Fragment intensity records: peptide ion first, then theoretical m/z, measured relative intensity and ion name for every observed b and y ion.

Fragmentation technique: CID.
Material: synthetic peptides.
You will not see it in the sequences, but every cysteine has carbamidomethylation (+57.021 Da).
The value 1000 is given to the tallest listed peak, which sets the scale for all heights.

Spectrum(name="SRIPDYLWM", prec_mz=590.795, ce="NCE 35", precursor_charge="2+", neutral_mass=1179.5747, Mz=[244.14, 336.14, 357.22, 423.23, 449.22, 516.27, 547.28, 569.30, 612.29, 732.37, 824.36, 845.45, 937.45, 1031.53], y=[30, 290, 90, 20, 50, 1000, 10, 70, 10, 90, 70, 710, 30, 280], label=["b2", "y2", "b3", "b7^2", "y3", "b8^2", "y8^2", "b5", "y4", "b6", "y6", "b7", "y7", "b8"])

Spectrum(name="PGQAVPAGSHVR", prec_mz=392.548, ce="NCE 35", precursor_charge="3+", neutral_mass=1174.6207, Mz=[155.08, 175.12, 206.13, 249.64, 274.19, 278.15, 283.14, 313.67, 354.18, 362.20, 411.25, 447.25, 451.73, 453.25, 498.28, 511.28, 539.79, 555.30, 621.34, 626.34, 723.39], y=[30, 30, 20, 30, 30, 50, 120, 20, 200, 1000, 90, 80, 30, 250, 50, 70, 80, 170, 10, 80, 230], label=["b2", "y1", "y3^2", "y4^2", "y2", "y5^2", "b3", "y6^2", "b4", "y7^2", "y3", "y9^2", "b10^2", "b5", "y4", "y10^2", "y11^2", "y5", "b7", "y6", "y7"])

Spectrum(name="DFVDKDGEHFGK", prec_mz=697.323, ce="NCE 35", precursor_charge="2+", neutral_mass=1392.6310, Mz=[204.13, 263.10, 351.20, 360.66, 362.17, 459.23, 477.20, 488.26, 516.74, 522.23, 566.28, 595.76, 605.29, 617.30, 624.27, 639.81, 674.33, 720.32, 777.34, 789.35, 906.38, 917.45, 1032.47, 1043.44, 1131.54, 1190.51, 1247.53], y=[33, 213, 164, 16, 82, 148, 98, 180, 131, 115, 262, 115, 66, 33, 131, 1000, 492, 262, 16, 475, 148, 361, 426, 246, 82, 197, 49], label=["y2", "b2", "y3", "b6^2", "b3", "y8^2", "b4", "y4", "y9^2", "b9^2", "y10^2", "b10^2", "b5", "y5", "b11^2", "y11^2", "y6", "b6", "b7", "y7", "b8", "y8", "y9", "b9", "y10", "b10", "b11"])

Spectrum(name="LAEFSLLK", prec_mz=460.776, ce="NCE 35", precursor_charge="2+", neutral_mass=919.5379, Mz=[147.11, 185.13, 260.20, 314.17, 368.72, 373.28, 404.23, 461.24, 548.27, 607.38, 661.36, 736.42, 774.44, 807.46], y=[44, 330, 88, 99, 22, 44, 55, 11, 11, 253, 44, 1000, 44, 176], label=["y1", "b2", "y2", "b3", "y6^2", "y3", "y7^2", "b4", "b5", "y5", "b6", "y6", "b7", "y7"])

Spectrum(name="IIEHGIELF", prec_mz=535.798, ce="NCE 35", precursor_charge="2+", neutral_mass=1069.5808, Mz=[166.09, 227.18, 279.17, 356.22, 396.72, 408.21, 422.71, 453.26, 479.26, 493.28, 521.30, 550.30, 578.32, 663.38, 715.38, 792.43, 844.42, 905.51, 957.50], y=[310, 60, 240, 10, 70, 110, 10, 440, 40, 30, 70, 20, 10, 280, 20, 630, 130, 1000, 20], label=["y1", "b2", "y2", "b3", "b7^2", "y3", "y7^2", "b8^2", "y8^2", "b4", "y4", "b5", "y5", "b6", "y6", "b7", "y7", "b8", "y8"])

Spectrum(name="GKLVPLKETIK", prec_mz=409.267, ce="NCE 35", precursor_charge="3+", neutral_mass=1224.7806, Mz=[147.11, 186.12, 248.17, 260.20, 299.21, 304.71, 309.69, 361.24, 366.24, 368.76, 398.28, 414.76, 433.28, 464.30, 483.80, 490.29, 495.33, 520.84, 540.34, 584.89, 608.41, 618.38, 731.47, 736.51, 828.52, 966.60], y=[100, 190, 40, 20, 60, 30, 60, 60, 50, 20, 350, 910, 30, 310, 90, 190, 70, 1000, 210, 20, 120, 180, 60, 10, 260, 10], label=["y1", "b2", "b5^2", "y2", "b3", "b6^2", "y5^2", "y3", "y6^2", "b7^2", "b4", "y7^2", "b8^2", "y8^2", "b9^2", "y4", "b5", "y9^2", "b10^2", "y10^2", "b6", "y5", "y6", "b7", "y7", "b9"])

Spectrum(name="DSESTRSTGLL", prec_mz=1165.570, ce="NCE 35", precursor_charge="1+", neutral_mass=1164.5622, Mz=[676.29, 747.44, 763.32, 834.47, 921.39, 963.51, 1034.47, 1050.54], y=[40, 20, 10, 180, 20, 20, 70, 1000], label=["b6", "y7", "b7", "y8", "b9", "y9", "b10", "y10"])

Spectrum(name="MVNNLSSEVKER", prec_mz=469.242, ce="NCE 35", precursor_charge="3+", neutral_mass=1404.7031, Mz=[231.12, 417.72, 432.26, 459.20, 531.32, 572.29, 588.30, 637.84], y=[60, 40, 10, 10, 50, 10, 1000, 330], label=["b2", "y7^2", "y3", "b4", "y4", "b5", "y10^2", "y11^2"])

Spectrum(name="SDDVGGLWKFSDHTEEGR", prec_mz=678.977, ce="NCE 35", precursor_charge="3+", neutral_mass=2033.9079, Mz=[203.07, 232.14, 318.09, 361.18, 364.67, 417.16, 465.70, 474.18, 490.23, 531.20, 539.23, 591.27, 603.28, 644.29, 654.30, 696.32, 722.83, 728.33, 752.86, 773.35, 781.37, 809.88, 830.37, 843.36, 859.42, 902.39, 916.93, 930.39, 958.46, 974.45, 1077.46, 1105.53, 1307.59], y=[30, 50, 200, 30, 70, 30, 30, 30, 50, 30, 50, 150, 50, 60, 30, 110, 70, 100, 60, 50, 170, 1000, 40, 50, 180, 170, 160, 70, 10, 30, 40, 40, 60], label=["b2", "y2", "b3", "y3", "y6^2", "b4", "y8^2", "b5", "y4", "b6", "y9^2", "y5", "y10^2", "b7", "b12^2", "y11^2", "b13^2", "y6", "y12^2", "b14^2", "y13^2", "y14^2", "b8", "y7", "y15^2", "b16^2", "y16^2", "y8", "b9", "y17^2", "y9", "b10", "b12"])

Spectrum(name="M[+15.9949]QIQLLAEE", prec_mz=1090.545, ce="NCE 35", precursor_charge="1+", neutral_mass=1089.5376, Mz=[389.19, 517.24, 630.33, 702.37, 743.41, 814.45, 815.45, 943.51], y=[60, 100, 190, 140, 500, 680, 110, 1000], label=["b3", "b4", "b5", "y6", "b6", "b7", "y7", "y8"])